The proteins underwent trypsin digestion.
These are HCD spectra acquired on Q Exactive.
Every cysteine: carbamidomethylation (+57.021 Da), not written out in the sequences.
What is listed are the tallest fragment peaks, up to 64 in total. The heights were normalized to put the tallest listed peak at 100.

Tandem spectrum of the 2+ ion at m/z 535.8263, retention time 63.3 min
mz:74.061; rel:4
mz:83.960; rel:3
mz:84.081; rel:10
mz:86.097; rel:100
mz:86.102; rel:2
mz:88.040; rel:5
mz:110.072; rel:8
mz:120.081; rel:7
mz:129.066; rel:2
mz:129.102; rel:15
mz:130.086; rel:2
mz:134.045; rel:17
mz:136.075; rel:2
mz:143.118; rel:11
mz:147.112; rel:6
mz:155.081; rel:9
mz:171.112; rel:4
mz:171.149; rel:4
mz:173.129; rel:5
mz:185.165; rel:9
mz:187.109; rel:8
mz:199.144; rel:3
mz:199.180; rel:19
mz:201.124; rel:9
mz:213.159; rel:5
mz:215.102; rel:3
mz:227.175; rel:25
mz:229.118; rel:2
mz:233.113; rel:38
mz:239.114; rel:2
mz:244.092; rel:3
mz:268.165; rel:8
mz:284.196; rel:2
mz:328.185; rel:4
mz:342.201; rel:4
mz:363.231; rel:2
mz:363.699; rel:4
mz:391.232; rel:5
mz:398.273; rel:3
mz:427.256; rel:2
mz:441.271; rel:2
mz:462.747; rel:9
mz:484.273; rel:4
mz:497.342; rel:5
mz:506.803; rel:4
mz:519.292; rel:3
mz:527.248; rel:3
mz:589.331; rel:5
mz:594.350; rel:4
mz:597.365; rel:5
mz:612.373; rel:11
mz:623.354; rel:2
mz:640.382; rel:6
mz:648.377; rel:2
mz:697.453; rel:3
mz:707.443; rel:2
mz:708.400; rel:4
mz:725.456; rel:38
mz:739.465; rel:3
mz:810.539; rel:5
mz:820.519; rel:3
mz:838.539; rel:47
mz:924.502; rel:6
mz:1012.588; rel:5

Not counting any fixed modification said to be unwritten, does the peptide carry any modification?
Modifications to report: none.

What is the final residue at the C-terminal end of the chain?
That is aspartate (D).

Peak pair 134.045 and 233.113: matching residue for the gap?
A gap of 99.068 fits valine (V), residue mass 99.068.

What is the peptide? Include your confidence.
{"KLGVVDLLVD": 0.99}

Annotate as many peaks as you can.
imm. K-NH3 at 84.08, imm. L/I at 86.10, imm. D at 88.04, y1 at 134.05, LG-CO internal at 143.12, LG internal at 171.11, VV-CO internal at 171.15, LV-CO internal at 185.17, VV internal at 199.14, LL-CO internal at 199.18, DL-CO internal at 201.12, LV internal at 213.16, y2-H2O at 215.10, LL internal at 227.18, DL internal at 229.12, y2 at 233.11, y3-H2O at 328.19, DLL internal at 342.20, b7^2+ at 363.23, b4 at 398.27, VVDL internal at 427.26, y4-H2O at 441.27, b5 at 497.34, b6 at 612.37, b7-H2O at 707.44, b7 at 725.46, a8 at 810.54, b8 at 838.54